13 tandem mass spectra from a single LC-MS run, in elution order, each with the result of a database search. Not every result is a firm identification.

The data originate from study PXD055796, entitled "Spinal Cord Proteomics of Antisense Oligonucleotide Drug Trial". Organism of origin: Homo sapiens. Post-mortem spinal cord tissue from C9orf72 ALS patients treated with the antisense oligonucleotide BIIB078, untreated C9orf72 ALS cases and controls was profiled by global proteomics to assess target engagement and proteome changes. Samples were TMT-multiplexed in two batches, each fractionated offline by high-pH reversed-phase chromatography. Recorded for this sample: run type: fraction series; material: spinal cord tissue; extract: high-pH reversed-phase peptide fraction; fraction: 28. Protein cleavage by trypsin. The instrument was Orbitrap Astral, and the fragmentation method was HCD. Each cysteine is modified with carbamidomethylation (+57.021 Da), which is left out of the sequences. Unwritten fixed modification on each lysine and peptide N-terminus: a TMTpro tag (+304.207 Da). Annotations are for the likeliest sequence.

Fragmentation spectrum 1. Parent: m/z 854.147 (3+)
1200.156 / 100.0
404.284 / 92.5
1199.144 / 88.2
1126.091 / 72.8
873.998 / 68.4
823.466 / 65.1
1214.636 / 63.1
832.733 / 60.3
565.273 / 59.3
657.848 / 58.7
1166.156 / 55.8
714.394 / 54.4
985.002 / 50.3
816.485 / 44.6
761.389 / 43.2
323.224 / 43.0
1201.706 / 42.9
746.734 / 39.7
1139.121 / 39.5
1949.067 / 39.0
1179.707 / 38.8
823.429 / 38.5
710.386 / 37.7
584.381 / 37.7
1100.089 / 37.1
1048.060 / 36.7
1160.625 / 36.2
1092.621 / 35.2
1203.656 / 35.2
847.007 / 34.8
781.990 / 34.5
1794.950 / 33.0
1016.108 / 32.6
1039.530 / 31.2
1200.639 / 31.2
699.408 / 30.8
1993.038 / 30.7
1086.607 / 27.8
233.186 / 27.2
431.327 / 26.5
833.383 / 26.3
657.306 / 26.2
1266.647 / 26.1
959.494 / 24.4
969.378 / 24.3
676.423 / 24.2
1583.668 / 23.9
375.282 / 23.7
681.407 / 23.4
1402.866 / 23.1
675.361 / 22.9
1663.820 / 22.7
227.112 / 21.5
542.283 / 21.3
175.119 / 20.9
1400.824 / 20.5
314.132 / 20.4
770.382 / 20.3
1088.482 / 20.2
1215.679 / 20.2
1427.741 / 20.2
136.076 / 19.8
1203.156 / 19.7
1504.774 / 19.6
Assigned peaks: -
Rank 1: no confident match

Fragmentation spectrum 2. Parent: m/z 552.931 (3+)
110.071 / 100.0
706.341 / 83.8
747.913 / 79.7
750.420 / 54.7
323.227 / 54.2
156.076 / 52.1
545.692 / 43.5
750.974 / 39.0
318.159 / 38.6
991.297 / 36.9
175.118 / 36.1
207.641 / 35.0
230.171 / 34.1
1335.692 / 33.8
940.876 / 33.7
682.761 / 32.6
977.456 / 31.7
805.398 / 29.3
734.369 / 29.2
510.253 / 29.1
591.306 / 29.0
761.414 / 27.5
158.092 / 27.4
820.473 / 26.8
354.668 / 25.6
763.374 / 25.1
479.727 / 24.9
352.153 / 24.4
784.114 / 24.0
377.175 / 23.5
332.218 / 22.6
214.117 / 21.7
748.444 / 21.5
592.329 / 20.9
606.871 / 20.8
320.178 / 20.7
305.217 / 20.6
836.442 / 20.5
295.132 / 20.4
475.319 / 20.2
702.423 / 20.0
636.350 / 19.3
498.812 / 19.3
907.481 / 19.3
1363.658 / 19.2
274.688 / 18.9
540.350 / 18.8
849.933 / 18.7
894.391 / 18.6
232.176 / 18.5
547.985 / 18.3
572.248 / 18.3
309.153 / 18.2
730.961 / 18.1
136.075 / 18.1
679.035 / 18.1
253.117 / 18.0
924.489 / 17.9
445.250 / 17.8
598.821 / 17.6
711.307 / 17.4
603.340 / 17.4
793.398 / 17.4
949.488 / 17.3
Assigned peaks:
175.118 → y_1 +R
377.175 → y_3 +SD
591.306 → y_5 +LT
805.398 → y_7 +VD
977.456 → y_9 +GD
158.092 → y_1-NH3
Rank 1: M[Oxidation]NNGDVDLTSDR
Reliability: 0.90
Could also be: none found
Backbone bonds with an ion: 5 of 11 | Protein's organism: Homo sapiens

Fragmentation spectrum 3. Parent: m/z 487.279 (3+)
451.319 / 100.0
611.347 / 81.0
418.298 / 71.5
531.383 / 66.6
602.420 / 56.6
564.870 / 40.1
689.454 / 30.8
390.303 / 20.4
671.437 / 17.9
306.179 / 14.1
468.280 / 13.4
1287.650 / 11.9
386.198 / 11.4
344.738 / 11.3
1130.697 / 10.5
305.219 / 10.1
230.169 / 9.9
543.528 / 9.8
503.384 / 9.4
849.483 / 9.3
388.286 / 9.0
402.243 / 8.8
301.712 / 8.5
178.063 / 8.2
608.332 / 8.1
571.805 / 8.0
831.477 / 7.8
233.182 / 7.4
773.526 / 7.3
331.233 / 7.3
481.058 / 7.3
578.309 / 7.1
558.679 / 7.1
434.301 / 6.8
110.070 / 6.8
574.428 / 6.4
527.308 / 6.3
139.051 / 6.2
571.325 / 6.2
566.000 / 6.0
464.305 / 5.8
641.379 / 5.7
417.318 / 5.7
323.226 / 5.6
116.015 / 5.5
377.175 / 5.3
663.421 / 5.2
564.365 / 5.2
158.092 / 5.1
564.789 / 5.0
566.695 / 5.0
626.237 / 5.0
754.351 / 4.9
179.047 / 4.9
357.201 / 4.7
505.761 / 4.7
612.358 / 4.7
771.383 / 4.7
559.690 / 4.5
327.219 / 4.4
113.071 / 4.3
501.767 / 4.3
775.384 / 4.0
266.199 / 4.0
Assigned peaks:
451.319 → y_1 +K
611.347 → y_2 +C
306.179 → y_2^2+
771.383 → y_3 +C
386.198 → y_3^2+
418.298 → b_1 +L
531.383 → b_2 +L
602.420 → b_3 +A
689.454 → b_4 +S
849.483 → b_5 +C
754.351 → y_3-NH3
671.437 → b_4-H2O
831.477 → b_5-H2O
390.303 → a_1
503.384 → a_2
574.428 → a_3
Rank 1: LLASCCK
Reliability: 0.99
Could also be: none found
Backbone bonds with an ion: 6 of 6 | Protein's organism: Homo sapiens

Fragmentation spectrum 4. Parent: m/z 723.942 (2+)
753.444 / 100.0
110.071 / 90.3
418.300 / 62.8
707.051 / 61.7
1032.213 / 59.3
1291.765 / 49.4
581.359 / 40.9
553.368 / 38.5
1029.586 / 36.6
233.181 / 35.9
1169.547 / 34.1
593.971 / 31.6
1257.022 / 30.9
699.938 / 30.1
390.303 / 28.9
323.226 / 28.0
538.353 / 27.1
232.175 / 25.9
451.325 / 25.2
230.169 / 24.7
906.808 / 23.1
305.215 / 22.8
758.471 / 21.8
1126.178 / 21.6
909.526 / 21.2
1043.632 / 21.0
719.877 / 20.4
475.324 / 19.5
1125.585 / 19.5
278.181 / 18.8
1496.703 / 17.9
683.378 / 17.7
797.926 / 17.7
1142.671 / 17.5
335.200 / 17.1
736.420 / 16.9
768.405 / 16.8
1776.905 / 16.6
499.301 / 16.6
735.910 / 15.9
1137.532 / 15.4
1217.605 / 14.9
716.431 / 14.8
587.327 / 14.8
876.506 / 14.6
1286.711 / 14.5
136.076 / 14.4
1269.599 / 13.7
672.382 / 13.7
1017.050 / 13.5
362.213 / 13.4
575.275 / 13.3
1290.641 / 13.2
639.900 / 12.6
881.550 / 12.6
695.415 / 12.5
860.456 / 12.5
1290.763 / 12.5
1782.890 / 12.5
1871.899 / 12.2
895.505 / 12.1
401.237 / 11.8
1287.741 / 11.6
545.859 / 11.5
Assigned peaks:
451.325 → y_1 +K
538.353 → y_2 +S
753.444 → y_4 +TN
1029.586 → y_6 +YL
418.300 → b_1 +L
581.359 → b_2 +Y
909.526 → b_5 +LTN
736.420 → y_4-NH3
390.303 → a_1
553.368 → a_2
136.076 → Imm-Y
305.215 → whole tag
Rank 1: LYLTNSK
Reliability: 0.40
Could also be: other (0.60)

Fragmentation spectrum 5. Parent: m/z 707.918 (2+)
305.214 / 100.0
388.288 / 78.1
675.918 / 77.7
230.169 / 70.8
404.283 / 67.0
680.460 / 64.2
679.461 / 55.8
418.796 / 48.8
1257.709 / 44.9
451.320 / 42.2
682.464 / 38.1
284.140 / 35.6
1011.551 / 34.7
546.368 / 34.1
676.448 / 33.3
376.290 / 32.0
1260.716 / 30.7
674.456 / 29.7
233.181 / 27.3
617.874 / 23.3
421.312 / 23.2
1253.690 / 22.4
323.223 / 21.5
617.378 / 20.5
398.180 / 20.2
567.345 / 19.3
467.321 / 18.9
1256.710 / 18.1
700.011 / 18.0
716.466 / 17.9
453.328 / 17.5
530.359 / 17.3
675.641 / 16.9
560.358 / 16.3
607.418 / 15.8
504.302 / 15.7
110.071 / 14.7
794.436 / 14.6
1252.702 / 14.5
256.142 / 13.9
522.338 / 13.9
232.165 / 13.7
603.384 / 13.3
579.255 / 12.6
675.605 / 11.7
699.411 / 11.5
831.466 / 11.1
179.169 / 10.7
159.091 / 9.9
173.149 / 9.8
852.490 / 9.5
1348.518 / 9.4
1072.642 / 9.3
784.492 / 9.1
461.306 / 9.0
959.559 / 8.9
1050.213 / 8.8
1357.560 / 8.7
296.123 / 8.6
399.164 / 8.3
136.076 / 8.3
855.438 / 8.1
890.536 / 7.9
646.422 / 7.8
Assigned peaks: -
Rank 1: none found

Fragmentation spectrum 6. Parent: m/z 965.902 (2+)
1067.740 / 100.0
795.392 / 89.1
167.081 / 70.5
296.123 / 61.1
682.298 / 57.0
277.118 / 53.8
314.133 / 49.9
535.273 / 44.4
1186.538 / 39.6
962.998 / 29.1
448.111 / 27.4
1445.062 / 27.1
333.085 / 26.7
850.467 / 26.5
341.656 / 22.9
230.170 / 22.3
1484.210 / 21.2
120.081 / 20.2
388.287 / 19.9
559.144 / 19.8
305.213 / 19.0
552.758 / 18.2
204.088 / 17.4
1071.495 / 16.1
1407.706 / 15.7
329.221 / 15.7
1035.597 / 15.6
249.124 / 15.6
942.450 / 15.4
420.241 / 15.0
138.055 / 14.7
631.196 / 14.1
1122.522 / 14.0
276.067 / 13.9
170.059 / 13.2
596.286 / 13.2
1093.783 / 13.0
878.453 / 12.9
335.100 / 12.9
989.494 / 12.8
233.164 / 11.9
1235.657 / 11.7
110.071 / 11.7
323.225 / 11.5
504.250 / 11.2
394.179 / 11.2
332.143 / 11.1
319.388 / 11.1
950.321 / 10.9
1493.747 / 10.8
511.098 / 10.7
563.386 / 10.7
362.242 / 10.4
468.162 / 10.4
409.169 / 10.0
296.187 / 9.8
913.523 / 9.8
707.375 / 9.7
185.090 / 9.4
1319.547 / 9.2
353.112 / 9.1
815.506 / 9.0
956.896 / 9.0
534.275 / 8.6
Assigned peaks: -
Rank 1: unidentified

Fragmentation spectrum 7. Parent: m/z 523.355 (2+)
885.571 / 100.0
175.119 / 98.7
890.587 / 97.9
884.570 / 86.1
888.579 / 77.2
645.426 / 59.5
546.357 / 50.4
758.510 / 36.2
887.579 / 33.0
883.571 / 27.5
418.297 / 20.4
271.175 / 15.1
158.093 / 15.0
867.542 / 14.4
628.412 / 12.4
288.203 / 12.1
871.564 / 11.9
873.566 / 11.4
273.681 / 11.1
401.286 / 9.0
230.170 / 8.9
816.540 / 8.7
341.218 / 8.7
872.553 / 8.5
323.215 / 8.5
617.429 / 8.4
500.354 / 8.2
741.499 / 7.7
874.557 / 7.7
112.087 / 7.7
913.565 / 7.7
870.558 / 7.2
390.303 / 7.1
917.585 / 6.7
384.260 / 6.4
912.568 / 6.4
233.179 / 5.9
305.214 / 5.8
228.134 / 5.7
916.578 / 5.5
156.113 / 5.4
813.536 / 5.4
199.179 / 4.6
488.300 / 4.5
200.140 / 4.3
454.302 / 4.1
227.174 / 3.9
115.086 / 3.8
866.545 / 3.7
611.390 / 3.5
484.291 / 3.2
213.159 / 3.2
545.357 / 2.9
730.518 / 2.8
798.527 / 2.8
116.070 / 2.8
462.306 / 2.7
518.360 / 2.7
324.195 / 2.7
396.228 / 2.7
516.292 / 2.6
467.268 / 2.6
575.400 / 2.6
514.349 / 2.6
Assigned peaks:
175.119 → y_1 +R
288.203 → y_2 +L
401.286 → y_3 +I
500.354 → y_4 +V
628.412 → y_6 +GA
418.297 → b_1 +L
546.357 → b_3 +GA
645.426 → b_4 +V
758.510 → b_5 +I
158.093 → y_1-NH3
271.175 → y_2-NH3
384.260 → y_3-NH3
611.390 → y_6-NH3
390.303 → a_1
518.360 → a_3
617.429 → a_4
730.518 → a_5
514.349 → precursor-H2O^2+
228.134 → internal GAV
341.218 → internal GAVI
112.087 → Imm-R-NH3
305.214 → whole tag
Rank 1: LGAVILR
Reliability: 0.70
Could also be: other (0.30)

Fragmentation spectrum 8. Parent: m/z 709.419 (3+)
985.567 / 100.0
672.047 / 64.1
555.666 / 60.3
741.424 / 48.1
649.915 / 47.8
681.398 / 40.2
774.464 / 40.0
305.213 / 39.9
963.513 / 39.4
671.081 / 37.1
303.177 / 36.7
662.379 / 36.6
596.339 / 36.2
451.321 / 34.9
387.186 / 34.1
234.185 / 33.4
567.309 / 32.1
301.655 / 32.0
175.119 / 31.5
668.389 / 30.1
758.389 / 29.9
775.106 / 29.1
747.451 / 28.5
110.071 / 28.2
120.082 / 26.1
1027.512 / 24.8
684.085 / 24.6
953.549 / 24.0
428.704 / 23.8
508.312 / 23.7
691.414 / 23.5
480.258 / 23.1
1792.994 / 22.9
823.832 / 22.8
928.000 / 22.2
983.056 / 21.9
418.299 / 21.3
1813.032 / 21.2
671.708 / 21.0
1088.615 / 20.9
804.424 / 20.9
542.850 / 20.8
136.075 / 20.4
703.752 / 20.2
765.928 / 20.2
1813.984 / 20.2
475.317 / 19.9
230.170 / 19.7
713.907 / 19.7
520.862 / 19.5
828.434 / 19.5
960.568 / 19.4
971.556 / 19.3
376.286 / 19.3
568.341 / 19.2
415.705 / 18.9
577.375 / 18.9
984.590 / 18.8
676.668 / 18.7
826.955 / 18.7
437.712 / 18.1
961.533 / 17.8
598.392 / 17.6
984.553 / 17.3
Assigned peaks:
175.119 → y_1 +R
303.177 → y_2 +Q
828.434 → y_7
542.850 → b_4^2+
649.915 → b_6^2+ +LT
703.752 → precursor-NH3^3+
120.082 → Imm-F
305.213 → whole tag
Rank 1: KLFSLTPAEVEQR
Reliability: 0.90
Could also be: none found
Backbone bonds with an ion: 4 of 12 | Protein's organism: Homo sapiens

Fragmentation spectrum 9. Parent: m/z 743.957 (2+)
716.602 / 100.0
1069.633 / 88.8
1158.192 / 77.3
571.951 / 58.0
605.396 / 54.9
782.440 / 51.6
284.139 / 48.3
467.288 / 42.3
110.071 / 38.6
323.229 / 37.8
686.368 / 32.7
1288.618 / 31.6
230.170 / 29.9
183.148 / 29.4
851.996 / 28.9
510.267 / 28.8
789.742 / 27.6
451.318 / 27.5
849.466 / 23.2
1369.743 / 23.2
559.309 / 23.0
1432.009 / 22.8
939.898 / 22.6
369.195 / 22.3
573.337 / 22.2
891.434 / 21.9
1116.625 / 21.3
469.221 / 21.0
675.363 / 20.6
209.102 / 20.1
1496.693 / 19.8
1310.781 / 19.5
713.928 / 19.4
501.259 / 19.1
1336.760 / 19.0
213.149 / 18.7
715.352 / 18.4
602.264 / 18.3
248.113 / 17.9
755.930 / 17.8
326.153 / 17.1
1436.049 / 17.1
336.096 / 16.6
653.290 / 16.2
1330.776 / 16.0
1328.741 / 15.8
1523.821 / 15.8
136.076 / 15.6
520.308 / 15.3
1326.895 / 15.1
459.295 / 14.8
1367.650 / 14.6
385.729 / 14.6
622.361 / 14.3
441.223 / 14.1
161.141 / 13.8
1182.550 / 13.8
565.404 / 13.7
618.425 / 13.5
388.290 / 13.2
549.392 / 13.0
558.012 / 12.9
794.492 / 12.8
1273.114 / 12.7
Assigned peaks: -
Rank 1: unassigned

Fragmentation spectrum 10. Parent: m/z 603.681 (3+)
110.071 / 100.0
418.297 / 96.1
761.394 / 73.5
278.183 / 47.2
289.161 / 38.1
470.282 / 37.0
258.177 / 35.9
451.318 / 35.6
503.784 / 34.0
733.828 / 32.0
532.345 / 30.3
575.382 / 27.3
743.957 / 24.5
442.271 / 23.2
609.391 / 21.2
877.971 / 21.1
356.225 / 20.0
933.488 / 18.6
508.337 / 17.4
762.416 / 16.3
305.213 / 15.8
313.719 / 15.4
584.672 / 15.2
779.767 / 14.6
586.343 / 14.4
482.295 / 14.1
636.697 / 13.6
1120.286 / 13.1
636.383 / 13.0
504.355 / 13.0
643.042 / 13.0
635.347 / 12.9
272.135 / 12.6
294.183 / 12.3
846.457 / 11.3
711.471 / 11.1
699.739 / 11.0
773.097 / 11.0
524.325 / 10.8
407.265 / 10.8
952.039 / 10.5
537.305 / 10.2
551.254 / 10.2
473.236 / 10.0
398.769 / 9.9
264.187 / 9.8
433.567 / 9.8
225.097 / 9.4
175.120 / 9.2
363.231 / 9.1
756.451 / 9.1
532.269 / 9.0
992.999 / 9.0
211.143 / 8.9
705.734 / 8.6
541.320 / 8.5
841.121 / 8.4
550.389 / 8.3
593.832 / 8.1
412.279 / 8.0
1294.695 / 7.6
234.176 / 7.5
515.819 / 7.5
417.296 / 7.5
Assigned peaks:
175.120 → y_1 +R
289.161 → y_2 +N
551.254 → y_4 +FD
761.394 → y_6 +PI
1294.695 → y_11
418.297 → b_1 +L
711.471 → b_4 +PPV
272.135 → y_2-NH3
515.819 → b_7-H2O^2+
294.183 → internal PPV
407.265 → internal PPVL
473.236 → internal PIFD
110.071 → Imm-H
305.213 → whole tag
Rank 1: LPPVLSHPIFDNR
Reliability: 0.99
Could also be: none found
Backbone bonds with an ion: 7 of 12 | Protein's organism: Homo sapiens

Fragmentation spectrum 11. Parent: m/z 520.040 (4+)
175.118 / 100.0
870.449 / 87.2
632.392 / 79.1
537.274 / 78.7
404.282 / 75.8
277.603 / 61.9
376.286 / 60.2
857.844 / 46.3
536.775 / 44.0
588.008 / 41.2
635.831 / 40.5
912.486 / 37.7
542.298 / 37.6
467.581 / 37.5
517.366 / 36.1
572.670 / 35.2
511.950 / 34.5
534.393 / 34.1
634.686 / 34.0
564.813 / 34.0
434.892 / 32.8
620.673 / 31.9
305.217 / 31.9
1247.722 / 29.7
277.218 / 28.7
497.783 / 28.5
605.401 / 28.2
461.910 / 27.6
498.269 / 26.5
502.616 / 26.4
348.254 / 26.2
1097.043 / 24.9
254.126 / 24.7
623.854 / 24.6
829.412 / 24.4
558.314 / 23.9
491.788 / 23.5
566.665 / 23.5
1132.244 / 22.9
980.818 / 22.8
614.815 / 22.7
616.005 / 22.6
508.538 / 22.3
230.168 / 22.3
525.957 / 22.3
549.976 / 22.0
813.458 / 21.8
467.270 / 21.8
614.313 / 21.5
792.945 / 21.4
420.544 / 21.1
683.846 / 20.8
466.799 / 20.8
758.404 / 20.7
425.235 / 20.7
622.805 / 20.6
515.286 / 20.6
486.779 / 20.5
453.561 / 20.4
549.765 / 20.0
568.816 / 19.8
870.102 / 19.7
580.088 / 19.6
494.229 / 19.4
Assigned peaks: -
Rank 1: unidentified

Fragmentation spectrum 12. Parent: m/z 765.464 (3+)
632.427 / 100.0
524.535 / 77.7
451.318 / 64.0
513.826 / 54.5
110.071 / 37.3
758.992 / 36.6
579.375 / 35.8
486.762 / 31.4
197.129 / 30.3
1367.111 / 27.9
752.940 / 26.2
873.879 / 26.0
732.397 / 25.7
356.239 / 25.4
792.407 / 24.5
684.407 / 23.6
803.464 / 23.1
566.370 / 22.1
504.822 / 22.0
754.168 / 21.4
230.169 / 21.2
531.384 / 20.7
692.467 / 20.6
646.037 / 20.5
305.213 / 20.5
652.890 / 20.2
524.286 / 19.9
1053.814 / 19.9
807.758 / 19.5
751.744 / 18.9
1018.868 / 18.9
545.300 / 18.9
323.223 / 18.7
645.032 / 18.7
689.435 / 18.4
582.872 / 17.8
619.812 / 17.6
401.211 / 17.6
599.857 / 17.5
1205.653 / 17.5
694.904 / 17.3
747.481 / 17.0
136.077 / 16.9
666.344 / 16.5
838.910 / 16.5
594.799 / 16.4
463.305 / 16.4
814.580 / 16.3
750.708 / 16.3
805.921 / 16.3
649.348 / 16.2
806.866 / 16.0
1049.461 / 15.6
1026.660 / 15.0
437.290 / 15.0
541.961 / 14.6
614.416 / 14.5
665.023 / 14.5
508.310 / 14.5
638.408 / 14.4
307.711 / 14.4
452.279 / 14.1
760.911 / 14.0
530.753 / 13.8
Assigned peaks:
451.318 → y_1 +K
579.375 → y_2 +Q
531.384 → b_2 +LL
632.427 → b_3 +T
614.416 → b_3-H2O
305.213 → whole tag
Rank 1: LLTPITTLTSEQIQK
Reliability: 0.75
Could also be: other (0.25)

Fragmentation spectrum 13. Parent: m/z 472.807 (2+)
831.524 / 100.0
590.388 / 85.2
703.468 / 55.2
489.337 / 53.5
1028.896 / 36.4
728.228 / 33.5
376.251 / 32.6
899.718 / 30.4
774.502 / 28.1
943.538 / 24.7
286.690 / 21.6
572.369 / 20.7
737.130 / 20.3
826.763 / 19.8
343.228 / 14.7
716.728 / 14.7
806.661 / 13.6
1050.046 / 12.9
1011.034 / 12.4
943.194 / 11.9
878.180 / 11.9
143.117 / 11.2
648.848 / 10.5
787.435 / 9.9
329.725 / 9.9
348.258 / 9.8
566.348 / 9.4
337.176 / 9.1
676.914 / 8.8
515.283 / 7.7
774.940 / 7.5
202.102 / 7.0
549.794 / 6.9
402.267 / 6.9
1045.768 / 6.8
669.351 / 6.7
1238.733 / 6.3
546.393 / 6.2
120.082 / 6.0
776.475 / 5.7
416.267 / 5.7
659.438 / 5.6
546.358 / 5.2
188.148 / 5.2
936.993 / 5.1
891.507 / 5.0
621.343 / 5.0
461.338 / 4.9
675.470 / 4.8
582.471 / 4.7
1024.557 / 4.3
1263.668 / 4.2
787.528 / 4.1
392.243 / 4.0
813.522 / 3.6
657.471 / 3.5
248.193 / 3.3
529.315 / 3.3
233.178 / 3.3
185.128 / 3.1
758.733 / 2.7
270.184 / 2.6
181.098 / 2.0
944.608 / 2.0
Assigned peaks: -
Rank 1: unidentified